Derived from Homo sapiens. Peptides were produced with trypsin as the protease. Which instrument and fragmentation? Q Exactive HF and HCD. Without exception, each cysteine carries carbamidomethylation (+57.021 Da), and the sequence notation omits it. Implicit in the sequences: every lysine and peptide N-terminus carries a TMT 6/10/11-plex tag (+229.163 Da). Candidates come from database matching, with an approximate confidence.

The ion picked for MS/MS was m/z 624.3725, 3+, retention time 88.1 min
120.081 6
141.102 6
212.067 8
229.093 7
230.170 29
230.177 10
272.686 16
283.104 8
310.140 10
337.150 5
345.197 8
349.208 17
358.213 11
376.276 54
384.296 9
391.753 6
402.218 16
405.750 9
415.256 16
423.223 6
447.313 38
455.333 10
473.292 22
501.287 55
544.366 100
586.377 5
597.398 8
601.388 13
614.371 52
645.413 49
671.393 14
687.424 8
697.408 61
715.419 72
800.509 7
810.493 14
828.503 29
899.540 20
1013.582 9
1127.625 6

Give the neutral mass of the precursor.
The m/z less the proton mass (1.00728), all multiplied by 3, is 1870.096 Da.

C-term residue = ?
Lysine, K.

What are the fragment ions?
y1 = 376.276, y2 = 447.313, y3 = 544.366, y3^2 = 272.686, y4 = 645.413, b1 = 345.197, b2 = 402.218, b3 = 501.287, b4 = 614.371, b5 = 715.419, b6 = 828.503, b7 = 899.540, b8 = 1013.582, b9 = 1127.625, b5-H2O = 697.408, b6-H2O = 810.493, a3 = 473.292, a4 = 586.377, a5 = 687.424, a6 = 800.509, internal-NN = 229.093, tag ion = 230.170

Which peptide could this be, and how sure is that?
{"DGVLTLANNVTPAK": "confident"}